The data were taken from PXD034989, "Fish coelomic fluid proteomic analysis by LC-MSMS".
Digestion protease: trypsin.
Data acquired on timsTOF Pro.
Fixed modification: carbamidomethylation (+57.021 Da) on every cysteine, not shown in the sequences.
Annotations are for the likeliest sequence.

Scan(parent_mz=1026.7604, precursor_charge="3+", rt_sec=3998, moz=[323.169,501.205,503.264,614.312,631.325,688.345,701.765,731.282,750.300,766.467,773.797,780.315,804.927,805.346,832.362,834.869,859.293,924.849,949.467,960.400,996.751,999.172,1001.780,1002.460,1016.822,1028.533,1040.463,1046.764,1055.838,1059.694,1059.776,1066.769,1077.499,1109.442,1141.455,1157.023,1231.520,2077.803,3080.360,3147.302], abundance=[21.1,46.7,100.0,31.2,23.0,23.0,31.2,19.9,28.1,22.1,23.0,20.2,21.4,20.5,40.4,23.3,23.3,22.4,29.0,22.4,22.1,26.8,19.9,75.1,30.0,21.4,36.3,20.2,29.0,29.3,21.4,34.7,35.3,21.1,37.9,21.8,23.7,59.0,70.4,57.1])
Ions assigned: 503.264 = y4, 631.325 = y5, 688.345 = y6, 832.362 = y14^2
Likeliest peptide: EATCASFMCTQQGSQCDIWEGQPVCK (prob. 60%)
Observed mass: 3077.259 Da